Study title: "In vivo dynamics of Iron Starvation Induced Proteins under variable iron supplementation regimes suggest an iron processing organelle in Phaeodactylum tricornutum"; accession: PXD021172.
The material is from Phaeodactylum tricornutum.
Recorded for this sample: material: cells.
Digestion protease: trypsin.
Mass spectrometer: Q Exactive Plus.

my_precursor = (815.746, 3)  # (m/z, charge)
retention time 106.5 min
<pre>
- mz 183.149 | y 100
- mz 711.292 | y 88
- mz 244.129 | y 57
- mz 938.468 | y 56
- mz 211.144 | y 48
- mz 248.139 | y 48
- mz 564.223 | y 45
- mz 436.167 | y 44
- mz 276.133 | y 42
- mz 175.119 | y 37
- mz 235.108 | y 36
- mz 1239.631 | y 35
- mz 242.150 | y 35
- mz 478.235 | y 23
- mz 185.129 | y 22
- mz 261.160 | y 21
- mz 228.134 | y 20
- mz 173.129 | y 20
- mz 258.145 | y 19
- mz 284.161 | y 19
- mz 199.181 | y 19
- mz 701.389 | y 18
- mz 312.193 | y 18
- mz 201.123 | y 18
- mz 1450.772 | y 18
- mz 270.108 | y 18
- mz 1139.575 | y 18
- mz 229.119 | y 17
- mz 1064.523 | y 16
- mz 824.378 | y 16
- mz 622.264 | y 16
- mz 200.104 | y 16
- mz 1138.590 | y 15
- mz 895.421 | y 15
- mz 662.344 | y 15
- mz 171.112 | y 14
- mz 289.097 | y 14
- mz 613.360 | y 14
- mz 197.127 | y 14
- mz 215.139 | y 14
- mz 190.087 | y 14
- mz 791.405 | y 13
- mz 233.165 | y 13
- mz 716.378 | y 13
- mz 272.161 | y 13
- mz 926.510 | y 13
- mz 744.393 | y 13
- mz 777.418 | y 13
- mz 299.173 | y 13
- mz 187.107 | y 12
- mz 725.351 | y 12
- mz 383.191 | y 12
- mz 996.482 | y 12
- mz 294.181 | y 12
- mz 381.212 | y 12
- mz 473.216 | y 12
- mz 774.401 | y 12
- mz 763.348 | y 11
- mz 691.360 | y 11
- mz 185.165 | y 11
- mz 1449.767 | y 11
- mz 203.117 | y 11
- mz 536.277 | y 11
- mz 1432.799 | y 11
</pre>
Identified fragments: a2 248.139 | y2-H2O 258.145 | b2 276.133 | TPI-H2O internal 294.181 | TPI internal 312.193 | b3 436.167 | y4 478.235 | b4 564.223 | b5 711.292 | y13-H2O²⁺ 716.378 | y7 791.405 | b6 824.378 | b7 895.421 | y8 938.468 | y10 1138.590 | y11 1239.631 | y13 1449.767 | y13+i 1450.772
Best hit: (+57.02)-AFC(+57.02)QFIATPITSLFEAIMAEK
ID confidence: 75%
Observed mass: 2444.216 Da